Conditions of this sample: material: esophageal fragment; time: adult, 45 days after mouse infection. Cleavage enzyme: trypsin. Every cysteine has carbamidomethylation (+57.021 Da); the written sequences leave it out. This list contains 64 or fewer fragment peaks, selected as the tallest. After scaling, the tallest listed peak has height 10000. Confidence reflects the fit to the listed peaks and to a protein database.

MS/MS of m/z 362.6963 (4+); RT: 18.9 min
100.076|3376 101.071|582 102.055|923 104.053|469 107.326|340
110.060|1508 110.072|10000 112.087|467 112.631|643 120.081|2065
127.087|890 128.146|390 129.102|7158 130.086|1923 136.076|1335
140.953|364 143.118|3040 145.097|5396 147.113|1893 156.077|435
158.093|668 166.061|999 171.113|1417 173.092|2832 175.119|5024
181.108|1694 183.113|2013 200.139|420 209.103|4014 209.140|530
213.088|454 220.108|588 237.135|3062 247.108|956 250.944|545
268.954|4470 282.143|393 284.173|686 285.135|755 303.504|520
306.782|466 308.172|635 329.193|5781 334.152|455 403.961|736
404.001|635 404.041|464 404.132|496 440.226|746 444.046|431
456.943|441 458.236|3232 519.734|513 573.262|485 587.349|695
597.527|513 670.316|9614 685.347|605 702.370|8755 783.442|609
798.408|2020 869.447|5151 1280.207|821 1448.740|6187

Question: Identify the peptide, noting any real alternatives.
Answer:
1. ATAVVHAKPDEPGR 99%

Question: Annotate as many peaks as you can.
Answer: Imm-E = 102.055, Imm-H = 110.072, Imm-R-17 = 112.087, internal AV-28 = 143.118, a2 = 145.097, y1-17 = 158.093, internal AV = 171.113, b2 = 173.092, y1 = 175.119, internal HA-28 = 181.108, internal AK = 200.139, internal HA = 209.103, internal VH-28 = 209.140, internal PD = 213.088, internal VH = 237.135, internal VHA = 308.172, y3 = 329.193, y4-18 = 440.226, y4 = 458.236, y5 = 573.262, y6 = 670.316, y7 = 798.408, y8 = 869.447

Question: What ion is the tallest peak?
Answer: The ion Imm-H gives the peak at m/z 110.072; it corresponds to the immonium ion of histidine.